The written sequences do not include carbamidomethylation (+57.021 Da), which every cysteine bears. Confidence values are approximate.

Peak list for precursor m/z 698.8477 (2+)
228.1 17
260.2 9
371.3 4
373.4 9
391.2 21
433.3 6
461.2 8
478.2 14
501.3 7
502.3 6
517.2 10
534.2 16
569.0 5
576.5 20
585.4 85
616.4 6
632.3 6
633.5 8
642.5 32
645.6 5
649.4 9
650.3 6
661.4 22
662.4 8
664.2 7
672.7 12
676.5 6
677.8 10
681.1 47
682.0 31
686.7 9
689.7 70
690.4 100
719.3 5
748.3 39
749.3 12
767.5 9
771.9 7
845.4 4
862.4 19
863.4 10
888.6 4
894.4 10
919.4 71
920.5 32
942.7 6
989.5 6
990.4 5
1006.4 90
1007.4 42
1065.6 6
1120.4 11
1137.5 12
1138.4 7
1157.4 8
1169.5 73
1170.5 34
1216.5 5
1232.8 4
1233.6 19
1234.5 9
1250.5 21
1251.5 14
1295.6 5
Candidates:
  INYSGNSCQLLK 99%
Modified residues: only the fixed ones; Elemental formula: C59H97N17O20S; Monoisotopic mass: 1395.6816 Da; Precursor mass error: -0.6 ppm; Share of listed intensity explained: 70%; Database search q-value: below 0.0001; Neutral mass: 1395.681 Da; Residues whose order the peaks leave open: none
Fragment ions:
b2: 228.1
y2: 260.2
y3: 373.4
b3: 391.2
b4-NH3: 461.2
b4: 478.2
y4: 501.3
b5-H2O: 517.2
y10 2+: 585.4
b6-NH3: 632.3
y11 2+: 642.5
b6: 649.4
y5: 661.4
y5 iso1: 662.4
parent-H2O 2+: 689.7
b7-NH3: 719.3
y6: 748.3
y6 iso1: 749.3
y7-NH3: 845.4
y7: 862.4
y7 iso1: 863.4
y8: 919.4
y8 iso1: 920.5
y9-NH3: 989.5
y9: 1006.4
y9 iso1: 1007.4
b10-NH3: 1120.4
b10: 1137.5
b10 iso1: 1138.4
y10: 1169.5
y10 iso1: 1170.5
b11-NH3: 1233.6
b11-NH3 iso1: 1234.5
b11: 1250.5
b11 iso1: 1251.5

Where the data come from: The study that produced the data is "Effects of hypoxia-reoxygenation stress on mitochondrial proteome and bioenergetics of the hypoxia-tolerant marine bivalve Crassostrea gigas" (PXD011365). Species: Magallana gigas. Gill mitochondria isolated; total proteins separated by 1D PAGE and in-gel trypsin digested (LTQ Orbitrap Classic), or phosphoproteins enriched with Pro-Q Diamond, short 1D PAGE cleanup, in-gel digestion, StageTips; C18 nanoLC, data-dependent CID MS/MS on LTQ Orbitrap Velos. Recorded for this sample: material: gill mitochondria; extract: phosphoprotein-enriched mitochondrial proteins. Proteins were proteolysed with trypsin. Fragment tolerance: 0.5 m/z.